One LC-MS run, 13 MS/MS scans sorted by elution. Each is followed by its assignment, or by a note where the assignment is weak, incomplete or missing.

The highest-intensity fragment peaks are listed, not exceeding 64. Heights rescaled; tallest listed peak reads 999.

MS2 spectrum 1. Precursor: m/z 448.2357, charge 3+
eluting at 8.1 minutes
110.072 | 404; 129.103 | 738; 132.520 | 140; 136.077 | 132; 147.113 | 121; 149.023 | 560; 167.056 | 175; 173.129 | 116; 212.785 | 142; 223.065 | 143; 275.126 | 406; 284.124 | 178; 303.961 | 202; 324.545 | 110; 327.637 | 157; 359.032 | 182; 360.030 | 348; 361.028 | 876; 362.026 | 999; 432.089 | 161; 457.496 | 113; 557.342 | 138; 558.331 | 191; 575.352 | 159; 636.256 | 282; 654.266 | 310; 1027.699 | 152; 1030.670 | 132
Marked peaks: 110.07 is imm(H), 129.10 is y(1)-18, 136.08 is imm(Y), 147.11 is y(1), 275.13 is b(2), 284.12 is b(4)^2, 327.64 is b(5)^2, 557.34 is y(5)-18, 558.33 is y(5)-17, 575.35 is y(5), 636.26 is b(5)-18, 654.27 is b(5)
Putative peptide: HHYESLQTAKK at M+1 (confidence 0.99)
Chemical formula: C59H92N18O18; Stretches of unproven order: Y3-E4, Q7-K10

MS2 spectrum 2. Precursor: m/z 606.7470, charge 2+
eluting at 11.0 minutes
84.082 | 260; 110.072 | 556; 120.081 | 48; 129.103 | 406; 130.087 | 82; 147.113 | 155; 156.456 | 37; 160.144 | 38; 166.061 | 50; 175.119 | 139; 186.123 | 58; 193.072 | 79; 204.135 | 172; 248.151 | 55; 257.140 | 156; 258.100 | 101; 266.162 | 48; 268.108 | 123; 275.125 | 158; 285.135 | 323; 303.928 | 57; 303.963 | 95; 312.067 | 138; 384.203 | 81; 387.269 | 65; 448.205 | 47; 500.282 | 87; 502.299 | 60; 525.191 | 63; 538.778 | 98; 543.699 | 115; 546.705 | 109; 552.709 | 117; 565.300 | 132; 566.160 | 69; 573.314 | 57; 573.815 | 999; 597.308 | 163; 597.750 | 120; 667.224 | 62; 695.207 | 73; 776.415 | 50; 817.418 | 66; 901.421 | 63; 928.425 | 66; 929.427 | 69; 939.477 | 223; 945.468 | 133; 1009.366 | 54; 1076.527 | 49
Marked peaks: 84.08 is imm(K-17), 110.07 is imm(H), 120.08 is imm(F), 129.10 is y(1)-18, 130.09 is y(1)-17, 147.11 is y(1), 186.12 is y(2)-18, 204.14 is y(2), 257.14 is a(2), 285.14 is b(2), 384.20 is b(3), 500.28 is y(5)-18, 566.16 is b(4), 597.75 is parent-18^2, 695.21 is b(5), 1009.37 is b(8)
Putative peptide: FHVEEEGKGK, carrying an iron(III) ion in place of three protons (+52.911 Da) at an undetermined site (confidence 0.90)

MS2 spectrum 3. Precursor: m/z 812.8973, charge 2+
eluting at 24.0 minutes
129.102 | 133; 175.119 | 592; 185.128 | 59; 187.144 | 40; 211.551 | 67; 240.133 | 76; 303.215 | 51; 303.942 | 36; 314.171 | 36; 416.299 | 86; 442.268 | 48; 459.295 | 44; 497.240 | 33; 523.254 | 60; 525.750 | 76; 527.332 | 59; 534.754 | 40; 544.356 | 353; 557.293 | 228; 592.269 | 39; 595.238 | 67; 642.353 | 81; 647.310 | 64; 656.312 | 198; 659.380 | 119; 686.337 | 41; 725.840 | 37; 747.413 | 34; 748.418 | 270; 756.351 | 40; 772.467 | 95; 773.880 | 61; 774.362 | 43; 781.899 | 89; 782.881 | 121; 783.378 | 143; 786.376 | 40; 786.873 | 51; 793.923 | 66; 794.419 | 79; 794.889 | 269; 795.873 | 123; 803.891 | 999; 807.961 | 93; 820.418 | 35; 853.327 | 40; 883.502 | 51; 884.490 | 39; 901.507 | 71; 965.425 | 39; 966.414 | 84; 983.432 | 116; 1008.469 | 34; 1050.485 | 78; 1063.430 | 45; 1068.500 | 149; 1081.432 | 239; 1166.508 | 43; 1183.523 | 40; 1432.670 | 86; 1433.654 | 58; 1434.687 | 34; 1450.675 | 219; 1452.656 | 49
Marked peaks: 175.12 is y(1), 185.13 is b(2), 303.22 is y(2), 314.17 is b(3), 416.30 is y(3), 442.27 is b(4), 525.75 is y(8)-18^2, 527.33 is y(4)-17, 534.75 is y(8)^2, 544.36 is y(4), 557.29 is b(5), 592.27 is y(9)^2, 642.35 is y(5)-17, 647.31 is y(10)-18^2, 656.31 is y(10)^2, 659.38 is y(5), 686.34 is b(6), 725.84 is b(12)^2, 756.35 is y(12)^2, 772.47 is y(6), 803.89 is parent-18^2, 853.33 is b(7), 966.41 is b(8), 1050.49 is y(8)-18, 1063.43 is b(9)-18, 1068.50 is y(8), 1081.43 is b(9), 1166.51 is y(9)-17, 1183.52 is y(9), 1432.67 is b(12)-18, 1433.65 is b(12)-17, 1450.68 is b(12)
Putative peptide: IAEKDEEIDQLKR, carrying a calcium ion in place of two protons (+37.947 Da) at an undetermined site (confidence 0.90)

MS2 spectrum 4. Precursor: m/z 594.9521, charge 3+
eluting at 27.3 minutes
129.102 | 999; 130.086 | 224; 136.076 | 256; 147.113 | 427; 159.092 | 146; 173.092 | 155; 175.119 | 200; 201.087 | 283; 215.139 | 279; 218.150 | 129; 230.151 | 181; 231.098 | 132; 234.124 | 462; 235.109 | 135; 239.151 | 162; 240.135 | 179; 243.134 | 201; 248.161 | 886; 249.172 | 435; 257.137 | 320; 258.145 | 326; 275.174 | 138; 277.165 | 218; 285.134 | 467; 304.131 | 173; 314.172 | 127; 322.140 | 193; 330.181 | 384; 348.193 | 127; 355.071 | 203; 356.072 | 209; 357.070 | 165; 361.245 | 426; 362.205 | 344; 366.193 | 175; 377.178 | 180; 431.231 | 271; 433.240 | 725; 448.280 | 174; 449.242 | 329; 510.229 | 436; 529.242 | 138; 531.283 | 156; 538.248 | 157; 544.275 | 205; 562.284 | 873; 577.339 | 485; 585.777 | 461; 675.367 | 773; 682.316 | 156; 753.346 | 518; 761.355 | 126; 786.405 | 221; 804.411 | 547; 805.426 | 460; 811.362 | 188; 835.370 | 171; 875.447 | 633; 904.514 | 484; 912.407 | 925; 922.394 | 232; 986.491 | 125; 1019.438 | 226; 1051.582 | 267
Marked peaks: 129.10 is y(1)-18, 130.09 is y(1)-17, 136.08 is imm(Y), 147.11 is y(1), 173.09 is y(3)-17^2, 239.15 is b(2)-18, 240.14 is b(2)-17, 258.15 is y(2)-17, 275.17 is y(2), 314.17 is int(AEL), 362.21 is y(3), 433.24 is y(4), 544.28 is y(5)-18, 562.28 is y(5), 675.37 is y(6), 682.32 is y(12)^2, 786.41 is y(7)-18, 804.41 is y(7), 875.45 is y(8)
Putative peptide: QKYEETQ[+0.9840]AELEASQK (confidence 0.50); else QKYEETQAELEASQK at M+1 (confidence 0.40)

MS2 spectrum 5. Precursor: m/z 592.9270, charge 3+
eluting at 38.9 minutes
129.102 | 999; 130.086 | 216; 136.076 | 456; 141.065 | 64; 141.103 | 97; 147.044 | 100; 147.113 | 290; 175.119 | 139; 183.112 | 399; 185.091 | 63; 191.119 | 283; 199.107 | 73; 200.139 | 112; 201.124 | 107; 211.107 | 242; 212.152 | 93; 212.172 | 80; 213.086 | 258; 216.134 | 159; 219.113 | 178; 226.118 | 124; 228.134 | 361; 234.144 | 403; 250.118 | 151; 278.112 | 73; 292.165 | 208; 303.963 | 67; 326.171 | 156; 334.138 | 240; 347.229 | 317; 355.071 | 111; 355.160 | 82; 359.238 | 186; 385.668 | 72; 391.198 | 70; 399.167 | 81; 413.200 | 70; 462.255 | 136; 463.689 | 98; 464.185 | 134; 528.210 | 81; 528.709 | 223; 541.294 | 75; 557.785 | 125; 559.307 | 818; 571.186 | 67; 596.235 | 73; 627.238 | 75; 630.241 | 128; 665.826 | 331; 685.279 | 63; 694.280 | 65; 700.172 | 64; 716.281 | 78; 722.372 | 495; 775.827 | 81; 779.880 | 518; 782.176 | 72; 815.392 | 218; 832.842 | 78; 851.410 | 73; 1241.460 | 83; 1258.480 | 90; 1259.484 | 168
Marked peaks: 129.10 is y(1)-18, 130.09 is y(1)-17, 136.08 is imm(Y), 147.11 is y(1), 200.14 is a(2), 211.11 is b(2)-17, 216.13 is y(2)-18, 228.13 is b(2), 234.14 is y(2), 326.17 is int(PDL), 347.23 is y(3), 391.20 is b(3), 413.20 is int(PDLS), 462.26 is y(4), 528.21 is b(8)^2, 541.29 is y(5)-18, 559.31 is y(5), 685.28 is y(11)-17^2, 722.37 is y(6), 851.41 is y(7), 1241.46 is y(10)-17, 1258.48 is y(10)
Putative peptide: LNYKPQEEYPDLSK with an iron(III) ion in place of three protons (+52.911 Da); the site is not settled (confidence 0.90)

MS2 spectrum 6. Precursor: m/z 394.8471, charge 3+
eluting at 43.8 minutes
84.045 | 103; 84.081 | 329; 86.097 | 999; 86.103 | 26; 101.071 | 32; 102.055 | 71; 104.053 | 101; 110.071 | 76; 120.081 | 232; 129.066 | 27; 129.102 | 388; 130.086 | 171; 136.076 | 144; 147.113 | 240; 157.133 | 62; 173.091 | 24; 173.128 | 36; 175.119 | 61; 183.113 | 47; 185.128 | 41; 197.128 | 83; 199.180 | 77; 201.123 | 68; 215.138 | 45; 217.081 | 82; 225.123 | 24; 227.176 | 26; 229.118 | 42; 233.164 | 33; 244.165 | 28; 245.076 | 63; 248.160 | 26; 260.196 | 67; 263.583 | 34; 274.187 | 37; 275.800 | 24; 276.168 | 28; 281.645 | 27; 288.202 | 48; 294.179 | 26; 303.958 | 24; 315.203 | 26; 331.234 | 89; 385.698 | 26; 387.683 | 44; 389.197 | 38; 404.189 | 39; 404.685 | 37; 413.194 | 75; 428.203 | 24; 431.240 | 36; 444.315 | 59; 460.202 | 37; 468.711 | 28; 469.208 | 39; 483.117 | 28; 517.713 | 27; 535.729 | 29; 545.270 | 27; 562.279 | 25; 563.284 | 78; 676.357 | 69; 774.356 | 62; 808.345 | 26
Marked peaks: 84.05 is imm(E-18), 84.08 is imm(K-17), 86.10 is imm(L/I), 101.07 is imm(Q), 102.06 is imm(E), 129.10 is y(1)-18, 130.09 is y(1)-17, 147.11 is y(1), 201.12 is a(2), 229.12 is b(2), 260.20 is y(2), 331.23 is y(3), 444.32 is y(4), 808.35 is y(7)-17
Putative peptide: LDEAEQLALK with an iron(III) ion in place of three protons (+52.911 Da) (unlocalised) (confidence 0.45); else LDEAEQIALK, carrying an iron(III) ion in place of three protons (+52.911 Da) at an undetermined site (confidence 0.45)

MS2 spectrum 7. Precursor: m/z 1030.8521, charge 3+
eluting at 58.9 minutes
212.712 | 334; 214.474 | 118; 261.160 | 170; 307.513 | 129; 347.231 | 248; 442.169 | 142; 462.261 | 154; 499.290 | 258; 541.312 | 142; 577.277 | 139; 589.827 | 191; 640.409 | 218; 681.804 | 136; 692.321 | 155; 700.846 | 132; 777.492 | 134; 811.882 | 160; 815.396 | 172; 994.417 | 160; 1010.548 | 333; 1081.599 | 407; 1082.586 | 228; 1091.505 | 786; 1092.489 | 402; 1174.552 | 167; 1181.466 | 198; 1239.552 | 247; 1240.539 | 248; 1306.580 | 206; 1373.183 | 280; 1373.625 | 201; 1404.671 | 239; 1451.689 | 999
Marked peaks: 347.23 is y(3), 462.26 is y(4), 541.31 is b(11)^2, 577.28 is y(5), 589.83 is b(12)^2, 640.41 is b(6), 1010.55 is b(10), 1081.60 is b(11), 1404.67 is y(12)
Putative peptide: RVIISAPSADAPMFVMGVNHEKYDN[+0.9840]SLK (confidence 0.85)
Chemical formula: C136H216N36O42S2; Stretches of unproven order: R1-A6, P7-D10, M13-M16, G17-Y23, S26-K28

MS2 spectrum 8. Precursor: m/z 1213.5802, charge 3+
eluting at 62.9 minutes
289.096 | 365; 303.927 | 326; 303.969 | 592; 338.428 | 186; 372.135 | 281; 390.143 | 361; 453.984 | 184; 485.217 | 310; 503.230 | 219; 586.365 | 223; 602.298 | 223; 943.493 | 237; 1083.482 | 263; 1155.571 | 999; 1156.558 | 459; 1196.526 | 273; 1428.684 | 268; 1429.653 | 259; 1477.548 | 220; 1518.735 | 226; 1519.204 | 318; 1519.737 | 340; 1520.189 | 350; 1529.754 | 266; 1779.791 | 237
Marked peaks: 289.10 is b(2), 372.14 is b(3)-18, 390.14 is b(3), 485.22 is b(4)-18, 503.23 is b(4), 586.37 is y(5), 602.30 is b(5), 943.49 is y(8), 1155.57 is y(10), 1156.56 is y(19)-17^2, 1428.68 is y(12), 1429.65 is b(12)-17
Putative peptide: C[+57.0215]QTLVSDVDYKHPLHEWTC[+57.0215]LPDQNDVIQAR at M+1 (confidence 0.90)
Chemical formula: C157H241N45O51S2; Stretches of unproven order: C1-Q2, S6-T18, C19-L20, P21-D22, Q23-D25, V26-R30

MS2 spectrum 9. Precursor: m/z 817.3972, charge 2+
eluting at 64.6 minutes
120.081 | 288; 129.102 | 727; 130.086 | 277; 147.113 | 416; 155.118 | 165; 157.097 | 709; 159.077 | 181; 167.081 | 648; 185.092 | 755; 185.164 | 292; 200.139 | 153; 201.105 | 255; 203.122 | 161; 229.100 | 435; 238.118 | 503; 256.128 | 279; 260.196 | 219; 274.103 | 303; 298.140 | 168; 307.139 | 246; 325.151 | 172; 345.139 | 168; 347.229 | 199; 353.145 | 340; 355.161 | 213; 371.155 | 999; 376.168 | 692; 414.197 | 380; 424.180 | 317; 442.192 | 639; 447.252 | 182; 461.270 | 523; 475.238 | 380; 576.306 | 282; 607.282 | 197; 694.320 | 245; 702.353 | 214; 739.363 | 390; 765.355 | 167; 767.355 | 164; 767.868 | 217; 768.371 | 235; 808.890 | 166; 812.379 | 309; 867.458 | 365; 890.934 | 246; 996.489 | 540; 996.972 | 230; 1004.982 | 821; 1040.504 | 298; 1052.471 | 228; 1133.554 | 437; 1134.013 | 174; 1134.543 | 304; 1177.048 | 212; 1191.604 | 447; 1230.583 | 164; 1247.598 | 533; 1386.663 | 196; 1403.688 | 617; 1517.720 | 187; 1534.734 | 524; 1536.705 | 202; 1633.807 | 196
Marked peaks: 129.10 is y(1)-18, 130.09 is y(1)-17, 147.11 is y(1), 203.12 is a(2), 260.20 is y(2), 347.23 is y(3), 461.27 is y(4), 576.31 is y(5), 702.35 is y(12)^2, 739.36 is y(6), 767.36 is b(7), 767.87 is y(13)^2, 768.37 is y(13)^2 isotope, 808.89 is parent-17^2, 867.46 is y(7), 996.49 is y(8), 1040.50 is b(9)-18, 1133.55 is y(9), 1230.58 is y(10)-17, 1247.60 is y(10), 1386.66 is y(12)-17, 1403.69 is y(12), 1517.72 is y(13)-17, 1534.73 is y(13), 1633.81 is parent
Putative peptide: VMGVNHEKYDNSLK (confidence 0.90)
Chemical formula: C70H112N20O23S; Stretches of unproven order: G3-V4

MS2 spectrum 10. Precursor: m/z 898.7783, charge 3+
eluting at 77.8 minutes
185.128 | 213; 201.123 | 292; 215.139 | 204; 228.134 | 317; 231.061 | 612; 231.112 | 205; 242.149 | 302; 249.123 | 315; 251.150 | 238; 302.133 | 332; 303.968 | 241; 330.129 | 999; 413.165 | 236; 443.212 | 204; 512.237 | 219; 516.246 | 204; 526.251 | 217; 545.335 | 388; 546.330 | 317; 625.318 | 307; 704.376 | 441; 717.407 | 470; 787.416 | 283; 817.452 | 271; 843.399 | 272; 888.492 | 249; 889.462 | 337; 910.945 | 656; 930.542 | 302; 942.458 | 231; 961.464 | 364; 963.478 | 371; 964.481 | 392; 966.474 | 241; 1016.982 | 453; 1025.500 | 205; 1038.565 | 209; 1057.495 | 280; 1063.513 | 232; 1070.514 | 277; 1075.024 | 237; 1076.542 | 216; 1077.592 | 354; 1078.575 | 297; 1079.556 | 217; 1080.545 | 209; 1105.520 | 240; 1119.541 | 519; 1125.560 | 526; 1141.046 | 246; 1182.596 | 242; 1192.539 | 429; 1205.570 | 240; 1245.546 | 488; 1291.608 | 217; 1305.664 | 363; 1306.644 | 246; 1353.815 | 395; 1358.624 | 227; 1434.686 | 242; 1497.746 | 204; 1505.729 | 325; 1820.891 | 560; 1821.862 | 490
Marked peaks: 843.40 is y(7), 942.46 is y(8), 1057.50 is y(9), 1105.52 is y(20)^2, 1141.05 is y(21)^2, 1245.55 is y(11), 1358.62 is y(12), 1821.86 is y(16)
Putative peptide: TAIQAAGYPDKVVIGMDVAASEFYR + a sodium ion in place of a proton (+21.982 Da) (site open) (confidence 0.40)

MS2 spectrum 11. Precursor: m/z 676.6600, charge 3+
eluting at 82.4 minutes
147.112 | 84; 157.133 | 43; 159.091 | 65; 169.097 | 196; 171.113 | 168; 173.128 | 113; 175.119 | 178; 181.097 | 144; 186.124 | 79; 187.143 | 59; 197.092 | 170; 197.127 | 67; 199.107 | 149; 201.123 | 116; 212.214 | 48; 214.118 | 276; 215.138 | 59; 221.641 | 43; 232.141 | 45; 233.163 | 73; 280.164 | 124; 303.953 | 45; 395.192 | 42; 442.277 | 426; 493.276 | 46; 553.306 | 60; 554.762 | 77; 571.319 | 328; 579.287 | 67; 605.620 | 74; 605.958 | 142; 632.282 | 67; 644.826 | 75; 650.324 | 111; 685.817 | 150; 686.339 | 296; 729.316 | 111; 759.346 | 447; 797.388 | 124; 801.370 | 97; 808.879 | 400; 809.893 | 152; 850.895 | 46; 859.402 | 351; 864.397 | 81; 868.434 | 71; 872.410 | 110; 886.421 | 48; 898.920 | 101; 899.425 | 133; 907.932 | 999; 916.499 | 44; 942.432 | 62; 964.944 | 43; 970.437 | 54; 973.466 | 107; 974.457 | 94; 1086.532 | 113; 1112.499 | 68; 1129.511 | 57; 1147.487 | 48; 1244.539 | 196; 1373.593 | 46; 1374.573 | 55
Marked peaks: 171.11 is int(LG), 173.13 is int(TV-28), 175.12 is y(1), 181.10 is int(PT-18), 186.12 is a(2), 187.14 is int(IT-28), 197.09 is b(2)-17, 197.13 is int(IT-18), 199.11 is int(PT), 201.12 is int(TV), 214.12 is b(2), 215.14 is int(IT), 221.64 is y(4)^2, 232.14 is y(2), 395.19 is b(4)-17, 442.28 is y(4), 493.28 is b(5)-18, 553.31 is y(5)-18, 571.32 is y(5), 605.62 is y(16)^3, 605.96 is y(16)^3 isotope, 685.82 is y(12)^2, 686.34 is y(6), 729.32 is int(PTVFFD[+21.9819]), 759.35 is y(13)^2, 801.37 is y(7), 808.88 is y(14)^2, 850.90 is y(15)-17^2, 859.40 is y(15)^2, 872.41 is y(8), 898.92 is y(16)-18^2, 899.43 is y(16)-17^2, 907.93 is y(16)^2, 942.43 is b(8), 964.94 is y(17)^2, 973.47 is y(9), 1086.53 is y(10)
Putative peptide: VNPTVFFDITADDEPLGR with a sodium ion in place of a proton (+21.982 Da); the site is not settled (confidence 0.90)

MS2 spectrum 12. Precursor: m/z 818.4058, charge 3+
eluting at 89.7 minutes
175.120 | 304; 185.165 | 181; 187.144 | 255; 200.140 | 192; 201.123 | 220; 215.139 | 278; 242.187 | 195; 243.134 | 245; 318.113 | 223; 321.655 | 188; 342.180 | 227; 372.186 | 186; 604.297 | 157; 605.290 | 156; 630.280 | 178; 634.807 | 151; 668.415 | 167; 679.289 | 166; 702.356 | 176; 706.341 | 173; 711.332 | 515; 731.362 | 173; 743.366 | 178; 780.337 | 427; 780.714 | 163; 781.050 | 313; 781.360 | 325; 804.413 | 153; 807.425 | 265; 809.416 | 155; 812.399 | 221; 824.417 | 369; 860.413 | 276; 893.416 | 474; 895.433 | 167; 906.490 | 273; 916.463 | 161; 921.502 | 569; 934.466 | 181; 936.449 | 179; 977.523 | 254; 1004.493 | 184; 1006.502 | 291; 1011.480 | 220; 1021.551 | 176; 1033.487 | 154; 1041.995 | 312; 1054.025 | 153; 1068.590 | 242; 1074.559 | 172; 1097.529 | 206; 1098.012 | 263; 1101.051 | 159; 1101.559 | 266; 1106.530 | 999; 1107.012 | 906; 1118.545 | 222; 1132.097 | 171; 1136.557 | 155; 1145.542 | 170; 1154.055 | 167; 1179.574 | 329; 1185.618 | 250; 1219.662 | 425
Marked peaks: nothing assigned
Putative peptide: unknown

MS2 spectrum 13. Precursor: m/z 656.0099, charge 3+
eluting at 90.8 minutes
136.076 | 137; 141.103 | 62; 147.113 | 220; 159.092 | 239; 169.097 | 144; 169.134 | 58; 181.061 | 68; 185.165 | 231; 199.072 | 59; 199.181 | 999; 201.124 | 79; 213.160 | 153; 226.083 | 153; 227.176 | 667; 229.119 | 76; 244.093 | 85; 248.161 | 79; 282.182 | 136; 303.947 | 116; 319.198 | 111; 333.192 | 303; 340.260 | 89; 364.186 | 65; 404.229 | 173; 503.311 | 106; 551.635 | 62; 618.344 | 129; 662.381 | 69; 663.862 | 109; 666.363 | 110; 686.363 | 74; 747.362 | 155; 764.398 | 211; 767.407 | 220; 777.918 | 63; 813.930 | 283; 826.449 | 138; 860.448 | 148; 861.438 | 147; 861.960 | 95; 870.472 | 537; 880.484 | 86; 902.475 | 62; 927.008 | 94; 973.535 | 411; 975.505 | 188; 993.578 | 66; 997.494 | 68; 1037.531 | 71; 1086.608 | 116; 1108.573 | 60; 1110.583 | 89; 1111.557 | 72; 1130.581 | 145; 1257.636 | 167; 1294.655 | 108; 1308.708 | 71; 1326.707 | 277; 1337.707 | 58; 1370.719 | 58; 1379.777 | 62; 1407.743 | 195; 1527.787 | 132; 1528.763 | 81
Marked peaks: 147.11 is y(1), 226.08 is b(2)-18, 244.09 is b(2), 248.16 is y(2), 319.20 is y(3), 618.34 is y(6), 777.92 is y(14)^2, 826.45 is y(15)^2, 861.96 is y(16)^2, 997.49 is y(9), 1257.64 is y(11), 1370.72 is y(12)
Putative peptide: ENAPAIIFIDEIDAIATK plus a sodium ion in place of a proton (+21.982 Da), site not determined (confidence 0.90)

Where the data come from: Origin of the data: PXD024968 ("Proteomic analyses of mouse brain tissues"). Organism of origin: Mus musculus. Enzymatic digestion was performed using trypsin. MS/MS on Q Exactive HF, fragmentation by HCD.